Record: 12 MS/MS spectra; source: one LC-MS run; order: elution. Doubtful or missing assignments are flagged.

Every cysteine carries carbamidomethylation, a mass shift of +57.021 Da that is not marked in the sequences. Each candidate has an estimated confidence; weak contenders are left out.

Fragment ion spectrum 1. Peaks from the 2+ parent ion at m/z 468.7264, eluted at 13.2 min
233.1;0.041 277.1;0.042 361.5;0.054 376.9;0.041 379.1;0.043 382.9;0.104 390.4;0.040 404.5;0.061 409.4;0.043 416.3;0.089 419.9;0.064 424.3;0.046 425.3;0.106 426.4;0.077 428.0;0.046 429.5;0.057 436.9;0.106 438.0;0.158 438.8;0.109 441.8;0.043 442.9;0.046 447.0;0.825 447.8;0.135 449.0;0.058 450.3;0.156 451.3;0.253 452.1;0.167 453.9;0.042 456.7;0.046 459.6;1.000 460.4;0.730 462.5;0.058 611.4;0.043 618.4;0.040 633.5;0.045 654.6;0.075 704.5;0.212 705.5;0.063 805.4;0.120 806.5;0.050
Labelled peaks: 447.0 y3, 704.5 y6, 805.4 y7, 233.1 b2, 459.6 precursor-H2O^2, 447.8 y3 isotope, 705.5 y6 isotope, 806.5 y7 isotope
Candidates, best first:
- MTADAK[+43.0058]EK, 75%
- MTADAKEK[+43.0058], 10%
These differ only in where the modification sits.
Protein: Uncharacterized protein YtxH (ytxH, P40780)

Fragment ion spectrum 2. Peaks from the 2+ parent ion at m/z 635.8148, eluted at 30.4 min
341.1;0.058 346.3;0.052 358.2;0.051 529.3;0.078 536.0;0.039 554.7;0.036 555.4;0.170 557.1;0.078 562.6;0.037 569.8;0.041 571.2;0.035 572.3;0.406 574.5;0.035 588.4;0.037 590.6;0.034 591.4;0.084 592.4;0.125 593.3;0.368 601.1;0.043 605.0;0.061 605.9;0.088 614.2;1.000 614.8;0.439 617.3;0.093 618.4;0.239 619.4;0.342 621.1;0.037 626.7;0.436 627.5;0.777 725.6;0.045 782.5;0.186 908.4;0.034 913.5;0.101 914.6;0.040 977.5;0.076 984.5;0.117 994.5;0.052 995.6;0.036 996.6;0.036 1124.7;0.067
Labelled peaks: 346.3 y4, 588.4 y6, 725.6 y7, 782.5 y8, 913.5 y9, 984.5 y10, 557.1 y11^2, 358.2 b3, 996.6 b9, 1124.7 b11, 529.3 b5-NH3, 626.7 precursor-H2O^2, 914.6 y9 isotope
Candidates, best first:
- [+43.0058]-DKAMGHIEAGAK, 60%
- DK[+43.0058]AMGHIEAGAK, 10%
These differ only in where the modification sits.

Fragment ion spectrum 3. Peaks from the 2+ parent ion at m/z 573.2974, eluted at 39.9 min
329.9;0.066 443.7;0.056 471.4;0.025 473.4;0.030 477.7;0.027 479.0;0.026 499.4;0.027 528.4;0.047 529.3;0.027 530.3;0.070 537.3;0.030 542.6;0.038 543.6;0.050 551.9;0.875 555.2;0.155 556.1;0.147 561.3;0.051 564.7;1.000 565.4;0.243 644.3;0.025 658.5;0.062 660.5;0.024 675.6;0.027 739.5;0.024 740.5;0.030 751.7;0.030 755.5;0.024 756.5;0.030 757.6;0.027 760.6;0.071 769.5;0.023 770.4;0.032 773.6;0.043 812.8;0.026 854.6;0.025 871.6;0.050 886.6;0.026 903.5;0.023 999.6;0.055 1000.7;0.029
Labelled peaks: 658.5 y5, 773.6 y6, 886.6 y7, 644.3 b5, 871.6 b7, 999.6 b8, 755.5 y6-H2O, 756.5 y6-NH3, 739.5 b6-H2O, 740.5 b6-NH3, 854.6 b7-NH3, 564.7 precursor-H2O^2, 1000.7 b8 isotope
Candidates, best first:
- [+43.0058]-SEIDRLNQK, 85%
Monoisotopic mass: 1144.5837 Da
Protein: FlaA locus 22.9 kDa protein (ylxF, P23454)

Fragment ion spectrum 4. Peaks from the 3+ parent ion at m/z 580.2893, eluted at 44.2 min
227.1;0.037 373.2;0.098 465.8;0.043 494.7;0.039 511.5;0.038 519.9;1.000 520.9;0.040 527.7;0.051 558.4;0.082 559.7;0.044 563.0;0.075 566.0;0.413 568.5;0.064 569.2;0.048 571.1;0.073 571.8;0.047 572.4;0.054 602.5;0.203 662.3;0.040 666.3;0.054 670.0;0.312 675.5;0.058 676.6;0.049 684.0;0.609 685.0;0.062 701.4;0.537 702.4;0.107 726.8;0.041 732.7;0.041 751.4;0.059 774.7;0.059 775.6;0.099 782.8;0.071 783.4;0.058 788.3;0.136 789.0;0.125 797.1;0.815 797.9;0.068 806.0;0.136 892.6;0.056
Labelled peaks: 373.2 y3, 751.4 y6, 519.9 y8^2, 726.8 y12^2, 572.4 b5, 701.4 b6, 494.7 b8^2, 602.5 b10^2, 684.0 b11^2, 797.1 b13^2, 788.3 b13-H2O^2 or b13-NH3^2, 702.4 b6 isotope
Candidates, best first:
- [+43.0058]-SRTALEMRTNYPEK, 80%

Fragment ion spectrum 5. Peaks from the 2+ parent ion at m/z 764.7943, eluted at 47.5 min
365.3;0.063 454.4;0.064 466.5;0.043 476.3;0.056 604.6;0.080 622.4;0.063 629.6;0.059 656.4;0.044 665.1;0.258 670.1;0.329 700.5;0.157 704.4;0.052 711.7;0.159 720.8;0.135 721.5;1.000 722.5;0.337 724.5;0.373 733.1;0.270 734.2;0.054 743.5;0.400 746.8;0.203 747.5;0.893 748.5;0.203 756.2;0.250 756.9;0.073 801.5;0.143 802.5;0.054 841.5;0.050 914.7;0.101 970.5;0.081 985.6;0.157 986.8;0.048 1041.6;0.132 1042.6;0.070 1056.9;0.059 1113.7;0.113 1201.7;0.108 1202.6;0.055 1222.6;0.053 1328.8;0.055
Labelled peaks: 454.4 y3, 841.5 y6, 970.5 y7, 1041.6 y8, 1201.7 y9, 670.1 y10^2, 1222.6 b9, 756.2 precursor-H2O^2, 1042.6 y8 isotope, 1202.6 y9 isotope
Candidates, best first:
- [+43.0058]-M[+15.9949]HCAENCIFCK, 40%

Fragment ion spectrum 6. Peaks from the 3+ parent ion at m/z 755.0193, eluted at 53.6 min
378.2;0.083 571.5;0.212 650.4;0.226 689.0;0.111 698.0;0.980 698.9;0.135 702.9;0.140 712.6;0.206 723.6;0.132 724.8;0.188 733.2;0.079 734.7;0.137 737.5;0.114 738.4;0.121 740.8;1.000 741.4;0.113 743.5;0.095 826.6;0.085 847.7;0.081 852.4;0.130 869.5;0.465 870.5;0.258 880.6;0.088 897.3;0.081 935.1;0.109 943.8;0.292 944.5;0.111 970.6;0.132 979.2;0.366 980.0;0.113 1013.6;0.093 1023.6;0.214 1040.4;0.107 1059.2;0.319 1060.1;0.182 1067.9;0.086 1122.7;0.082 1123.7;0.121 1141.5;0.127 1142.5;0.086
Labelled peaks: 378.2 y3, 880.6 y7, 1040.4 y8, 1141.5 y9, 571.5 y9^2, 698.0 y12^2, 847.7 y15^2, 897.3 y16^2, 869.5 b8, 1023.6 b10, 1122.7 b11, 943.8 b17^2, 979.2 b18^2, 1059.2 b19^2, 852.4 b8-NH3, 650.4 y17^3 or y5-NH3, 689.0 y18^3 or y12-H2O^2, 870.5 b8 isotope, 1142.5 y9 isotope
Candidates, best first:
- [+43.0058]-VGDRVAVEPGVTCGRCEACK, 80%

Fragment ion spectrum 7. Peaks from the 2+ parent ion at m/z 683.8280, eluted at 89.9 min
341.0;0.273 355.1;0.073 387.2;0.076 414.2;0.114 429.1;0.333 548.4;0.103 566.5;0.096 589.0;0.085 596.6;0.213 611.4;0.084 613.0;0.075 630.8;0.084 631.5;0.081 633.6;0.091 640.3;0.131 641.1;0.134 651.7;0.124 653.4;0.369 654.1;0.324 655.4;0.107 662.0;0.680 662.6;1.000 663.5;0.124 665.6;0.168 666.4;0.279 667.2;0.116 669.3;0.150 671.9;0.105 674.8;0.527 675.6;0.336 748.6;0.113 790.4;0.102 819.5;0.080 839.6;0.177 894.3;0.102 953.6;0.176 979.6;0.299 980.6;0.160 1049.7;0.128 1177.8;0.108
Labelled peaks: 548.4 y6, 790.4 y8, 953.6 y9, 613.0 y12^2, 414.2 b4, 819.5 b7, 674.8 precursor-H2O^2
Candidates, best first:
- [+43.0058]-VGDVYEIDGGTAK, 35%

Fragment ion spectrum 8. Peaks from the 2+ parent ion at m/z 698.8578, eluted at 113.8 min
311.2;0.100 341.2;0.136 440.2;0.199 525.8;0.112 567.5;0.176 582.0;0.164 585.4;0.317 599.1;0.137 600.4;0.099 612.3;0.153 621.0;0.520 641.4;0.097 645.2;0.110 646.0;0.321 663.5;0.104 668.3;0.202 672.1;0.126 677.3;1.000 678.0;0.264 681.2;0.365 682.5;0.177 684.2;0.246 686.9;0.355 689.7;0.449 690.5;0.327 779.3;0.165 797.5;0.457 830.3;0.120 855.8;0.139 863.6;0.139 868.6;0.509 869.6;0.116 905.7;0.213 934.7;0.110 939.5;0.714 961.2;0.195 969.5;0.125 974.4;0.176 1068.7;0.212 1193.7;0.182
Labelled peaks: 341.2 y3, 567.5 y5, 682.5 y6, 797.5 y7, 868.6 y8, 939.5 y9, 1068.7 y10, 585.4 y11^2, 621.0 y12^2, 1193.7 b11, 525.8 y10-H2O^2, 311.2 b3-H2O, 440.2 b4-H2O, 689.7 precursor-H2O^2, 869.6 y8 isotope
Candidates, best first:
- [+43.0058]-LATEAADDILHGK, 80%

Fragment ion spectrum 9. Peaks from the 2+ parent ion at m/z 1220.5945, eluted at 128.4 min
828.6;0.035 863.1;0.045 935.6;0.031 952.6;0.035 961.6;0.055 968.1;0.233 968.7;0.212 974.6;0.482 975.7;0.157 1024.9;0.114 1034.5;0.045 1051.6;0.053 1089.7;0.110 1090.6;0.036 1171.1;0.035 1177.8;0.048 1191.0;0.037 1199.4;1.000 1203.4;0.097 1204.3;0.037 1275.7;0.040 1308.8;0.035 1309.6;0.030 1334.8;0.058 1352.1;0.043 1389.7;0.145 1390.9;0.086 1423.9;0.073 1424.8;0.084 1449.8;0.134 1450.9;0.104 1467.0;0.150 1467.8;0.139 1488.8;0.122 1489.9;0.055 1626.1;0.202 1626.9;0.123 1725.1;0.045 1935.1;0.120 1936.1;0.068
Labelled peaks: 974.6 y9, 1089.7 y10, 1275.7 y12, 1389.7 y13, 1488.8 y14, 863.1 y16^2, 1935.1 y18, 968.1 y18^2, 1024.9 y19^2, 952.6 b8, 1051.6 b9, 1467.0 b13, 935.6 b8-NH3, 1334.8 b12-NH3, 1449.8 b13-NH3, 975.7 y9 isotope, 1090.6 y10 isotope, 1390.9 y13 isotope, 1450.9 b13-NH3 isotope, 1467.8 b13 isotope, 1489.9 y14 isotope, 1936.1 y18 isotope
Candidates, best first:
- [+43.0058]-GYEIPIVHVNADDPEACLSAVK, 35%

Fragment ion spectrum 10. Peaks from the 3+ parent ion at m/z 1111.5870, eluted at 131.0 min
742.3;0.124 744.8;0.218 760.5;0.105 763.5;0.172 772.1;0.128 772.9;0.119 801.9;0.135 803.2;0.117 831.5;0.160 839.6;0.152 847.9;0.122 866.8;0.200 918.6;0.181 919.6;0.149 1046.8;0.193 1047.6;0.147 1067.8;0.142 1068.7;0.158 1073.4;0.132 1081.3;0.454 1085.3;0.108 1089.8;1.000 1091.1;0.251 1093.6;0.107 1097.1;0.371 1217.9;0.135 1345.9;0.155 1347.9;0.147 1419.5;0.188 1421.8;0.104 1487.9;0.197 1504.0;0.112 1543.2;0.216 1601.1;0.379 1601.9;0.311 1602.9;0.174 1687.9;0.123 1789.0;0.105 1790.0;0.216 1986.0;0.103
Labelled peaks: 1345.9 b13, 1601.1 b16, 1687.9 b17, 1081.3 b22^2, 831.5 b8-NH3, 1601.9 b16 isotope
Candidates, best first:
- ATSNICSNQALNALAASVAMTALGKNGVKDIAR isolated at M+2, 35%

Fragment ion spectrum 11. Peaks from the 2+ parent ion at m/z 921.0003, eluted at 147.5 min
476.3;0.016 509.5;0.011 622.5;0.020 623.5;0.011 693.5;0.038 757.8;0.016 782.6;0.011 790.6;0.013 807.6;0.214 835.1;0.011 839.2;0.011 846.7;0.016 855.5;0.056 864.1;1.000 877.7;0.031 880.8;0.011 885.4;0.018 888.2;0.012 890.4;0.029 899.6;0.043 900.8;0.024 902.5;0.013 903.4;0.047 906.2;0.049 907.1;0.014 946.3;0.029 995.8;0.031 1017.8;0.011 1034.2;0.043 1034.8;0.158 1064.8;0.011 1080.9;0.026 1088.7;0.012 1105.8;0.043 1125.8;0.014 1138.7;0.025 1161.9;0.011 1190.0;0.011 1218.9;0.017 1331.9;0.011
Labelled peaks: 1105.8 y10, 864.1 y16^2, 693.5 y6-NH3, 807.6 y7 or b8, 1034.8 b10 or y9
Candidates, best first:
- [+43.0058]-APGQILLANLPSFSNQK, 85%
Monoisotopic mass: 1839.9843 Da
Protein: Uncharacterized protein YtxK (ytxK, P37876)

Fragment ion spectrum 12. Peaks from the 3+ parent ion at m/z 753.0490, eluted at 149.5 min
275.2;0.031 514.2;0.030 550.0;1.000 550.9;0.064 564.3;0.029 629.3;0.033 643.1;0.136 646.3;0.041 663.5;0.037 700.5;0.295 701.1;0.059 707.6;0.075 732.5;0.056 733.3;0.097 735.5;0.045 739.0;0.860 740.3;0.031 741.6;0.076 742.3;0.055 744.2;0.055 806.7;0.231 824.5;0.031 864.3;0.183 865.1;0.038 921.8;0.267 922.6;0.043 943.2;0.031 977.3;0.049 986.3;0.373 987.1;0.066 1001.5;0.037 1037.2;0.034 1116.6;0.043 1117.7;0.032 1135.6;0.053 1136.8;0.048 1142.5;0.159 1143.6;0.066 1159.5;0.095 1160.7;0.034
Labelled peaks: 275.2 y3, 550.0 y11^2, 643.1 y13^2, 707.6 y14^2, 806.7 y16^2, 864.3 y17^2, 921.8 y18^2, 986.3 y19^2, 700.5 y20^3, 646.3 b5, 1159.5 b10, 514.2 b4-NH3, 629.3 b5-NH3, 1142.5 b10-NH3, 1143.6 b10-NH3 isotope, 1160.7 b10 isotope
Candidates, best first:
- [+43.0058]-DKEDDVVEADIRGVVEAVAGK, 35%

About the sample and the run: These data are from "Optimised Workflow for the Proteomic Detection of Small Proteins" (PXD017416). Sample: Bacillus subtilis subsp. subtilis str. 168. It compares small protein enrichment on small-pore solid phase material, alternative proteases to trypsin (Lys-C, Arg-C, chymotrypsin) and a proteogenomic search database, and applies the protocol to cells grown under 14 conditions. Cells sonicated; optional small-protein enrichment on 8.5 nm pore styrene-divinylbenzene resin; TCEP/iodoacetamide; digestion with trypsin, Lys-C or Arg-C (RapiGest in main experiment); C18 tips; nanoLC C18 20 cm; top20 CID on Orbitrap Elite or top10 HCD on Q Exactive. The sample: strain: 168 trp+; material: cells; extract: Lys-C digest; method: LTQ Orbitrap Elite, CID. Proteins were subjected to digestion with trypsin. Fragmentation by CID. Fragment tolerance: 0.5 m/z.